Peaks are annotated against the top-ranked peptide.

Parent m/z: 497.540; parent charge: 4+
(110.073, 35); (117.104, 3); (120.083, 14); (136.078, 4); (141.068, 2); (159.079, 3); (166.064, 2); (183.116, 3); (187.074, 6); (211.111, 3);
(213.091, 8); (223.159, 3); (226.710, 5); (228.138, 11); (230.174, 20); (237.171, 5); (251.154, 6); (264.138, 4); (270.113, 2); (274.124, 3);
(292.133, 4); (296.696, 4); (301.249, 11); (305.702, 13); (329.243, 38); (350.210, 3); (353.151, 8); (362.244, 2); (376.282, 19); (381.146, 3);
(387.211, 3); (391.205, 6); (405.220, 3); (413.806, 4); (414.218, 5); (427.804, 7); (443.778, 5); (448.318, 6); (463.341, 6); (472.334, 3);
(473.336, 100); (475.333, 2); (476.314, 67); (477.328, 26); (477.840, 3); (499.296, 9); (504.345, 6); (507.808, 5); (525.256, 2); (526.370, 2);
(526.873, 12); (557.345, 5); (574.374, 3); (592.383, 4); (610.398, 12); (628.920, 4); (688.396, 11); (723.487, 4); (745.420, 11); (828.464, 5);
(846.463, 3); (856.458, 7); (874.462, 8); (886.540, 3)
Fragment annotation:
imm. H	110.073
imm. F	120.083
imm. Y	136.078
internal GE-CO	159.079
internal GE	187.074
internal PN[Deamidated]	213.091
internal LH-CO	223.159
internal VQ	228.138
whole tag	230.174
y2²⁺	237.171
internal LH	251.154
internal QY-CO	264.138
internal PN[Deamidated]G	270.113
internal QY	292.133
a1	301.249
y3²⁺	305.702
b1	329.243
y4²⁺	362.244
y1	376.282
internal VQY	391.205
internal QYL	405.220
internal YLH	414.218
y5²⁺	443.778
a2	448.318
y2	473.336
b2	476.314
y6-NH3²⁺	499.296
y6²⁺	507.808
y7²⁺	557.345
y3-H2O	592.383
y3	610.398
b4	688.396
y4	723.487
b5	745.420
a6	846.463
b6-H2O	856.458
b6	874.462
Candidate: [TMT6plex]-VFPN[Deamidated]GEVQYLHPK[TMT6plex], fairly high, 95%
Molecular formula: C88[13C]8H145N19[15N]2O24; Matched intensity: 79%; Backbone bonds with an ion: 11 of 12; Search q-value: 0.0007; Measured neutral mass: 1986.131 Da; Residues the ladder does not order: P3-N4

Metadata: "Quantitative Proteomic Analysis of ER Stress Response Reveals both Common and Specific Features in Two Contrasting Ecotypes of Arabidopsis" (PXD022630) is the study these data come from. Source species: Arabidopsis thaliana. The study compares the proteome response to endoplasmic reticulum stress, induced by tunicamycin, in seedlings of two Arabidopsis ecotypes (Col and Ler) differing in stress sensitivity, with a bzip28 bzip60 double mutant in the Col background as a further control. Untreated and treated seedlings were analysed in three biological replicates using TMT isobaric labelling, so each run holds a mix of conditions. Conditions of this sample: material: whole seedlings. Protease: trypsin. The mass spectrometer used was Q Exactive, with HCD as the fragmentation method.